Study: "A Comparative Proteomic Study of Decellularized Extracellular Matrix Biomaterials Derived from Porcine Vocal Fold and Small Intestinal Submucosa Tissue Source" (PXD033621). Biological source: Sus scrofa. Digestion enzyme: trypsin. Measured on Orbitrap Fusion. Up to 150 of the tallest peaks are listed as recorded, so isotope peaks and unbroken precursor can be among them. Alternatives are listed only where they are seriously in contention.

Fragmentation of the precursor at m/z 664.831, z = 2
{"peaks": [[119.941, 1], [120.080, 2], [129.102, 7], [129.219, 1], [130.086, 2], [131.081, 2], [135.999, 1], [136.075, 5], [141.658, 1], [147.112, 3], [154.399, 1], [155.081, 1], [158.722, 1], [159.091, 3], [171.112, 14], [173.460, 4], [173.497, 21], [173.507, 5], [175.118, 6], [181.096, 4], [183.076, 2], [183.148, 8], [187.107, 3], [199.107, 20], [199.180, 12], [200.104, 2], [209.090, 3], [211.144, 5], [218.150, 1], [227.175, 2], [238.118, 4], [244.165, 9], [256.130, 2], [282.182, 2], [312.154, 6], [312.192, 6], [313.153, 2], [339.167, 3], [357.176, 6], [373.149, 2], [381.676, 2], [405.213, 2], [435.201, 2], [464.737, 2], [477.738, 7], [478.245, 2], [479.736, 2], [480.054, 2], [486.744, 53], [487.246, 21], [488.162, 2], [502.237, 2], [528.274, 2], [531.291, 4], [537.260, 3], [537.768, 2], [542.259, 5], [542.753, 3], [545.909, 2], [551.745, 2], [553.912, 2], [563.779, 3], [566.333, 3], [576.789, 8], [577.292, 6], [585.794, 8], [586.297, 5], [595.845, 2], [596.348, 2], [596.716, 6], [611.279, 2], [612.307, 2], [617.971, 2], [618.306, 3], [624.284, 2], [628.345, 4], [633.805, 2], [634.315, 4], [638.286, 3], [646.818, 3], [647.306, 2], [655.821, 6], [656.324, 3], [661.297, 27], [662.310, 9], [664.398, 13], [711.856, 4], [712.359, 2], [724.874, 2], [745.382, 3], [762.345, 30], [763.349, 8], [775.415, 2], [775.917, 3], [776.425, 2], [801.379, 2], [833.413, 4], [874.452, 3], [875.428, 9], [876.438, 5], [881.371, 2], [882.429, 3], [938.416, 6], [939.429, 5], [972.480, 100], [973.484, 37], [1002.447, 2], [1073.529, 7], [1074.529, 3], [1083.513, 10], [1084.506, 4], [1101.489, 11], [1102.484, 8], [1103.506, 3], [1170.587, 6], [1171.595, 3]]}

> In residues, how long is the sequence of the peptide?
12 residues long.

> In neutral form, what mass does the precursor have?
1327.647 Da, where the mass equals 2 times (m/z − 1.00728).

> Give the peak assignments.
y8 = 972.480, y8^2 = 486.744, y8 isotope = 973.484, y6 = 762.345, y5 = 661.297, y8^2 isotope = 487.246, internal TP = 199.107, internal TP-28 = 171.112, y7 = 875.428, y10^2 = 585.794, internal PI-28 = 183.148, y6 isotope = 763.349, y10-18^2 = 576.789, y9 = 1073.529, y8-18^2 = 477.738, y10 = 1170.587, internal TPI = 312.192, y10-18^2 isotope = 577.292, y1 = 175.118, prec-18^2 = 655.821, b4 = 357.176, internal PI = 211.144, y10^2 isotope = 586.297, y7 isotope = 876.438, internal TP-18 = 181.096, b3-18 = 238.118, b4-18 = 339.167, prec-18^2 isotope = 656.324, y10 isotope = 1171.595, y9 isotope = 1074.529, y6^2 = 381.676, a2 = 131.081, y3 = 435.201, y8-18^2 isotope = 478.245, b3 = 256.130

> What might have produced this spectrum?
GTPTPITPEMER (confidence 99%)